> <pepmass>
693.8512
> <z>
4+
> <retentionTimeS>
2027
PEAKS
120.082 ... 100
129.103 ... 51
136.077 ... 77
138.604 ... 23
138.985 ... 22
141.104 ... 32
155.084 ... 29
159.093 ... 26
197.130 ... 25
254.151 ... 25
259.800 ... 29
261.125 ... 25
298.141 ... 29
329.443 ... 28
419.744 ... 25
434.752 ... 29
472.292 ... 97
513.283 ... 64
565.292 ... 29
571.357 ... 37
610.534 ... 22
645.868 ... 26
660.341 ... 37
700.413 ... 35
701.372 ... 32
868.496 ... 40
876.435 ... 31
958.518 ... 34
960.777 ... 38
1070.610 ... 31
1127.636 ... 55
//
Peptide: GAFTDPATWGEAPQKAEFPAEVPSIR
ID confidence: 0.60
Neutral mass: 2771.376 Da
Ion assignments: 120.08 imm. F | 159.09 imm. W | 298.14 EAP internal | 434.75 y_8++ | 472.29 y_4 | 571.36 y_5 | 701.37 PQKAEF internal | 868.50 y_8

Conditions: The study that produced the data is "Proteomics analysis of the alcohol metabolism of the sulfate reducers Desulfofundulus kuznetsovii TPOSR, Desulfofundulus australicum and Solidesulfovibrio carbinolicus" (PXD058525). Protease for the digest: trypsin. The instrument in this experiment was Orbitrap Exploris 480; ions were fragmented by HCD.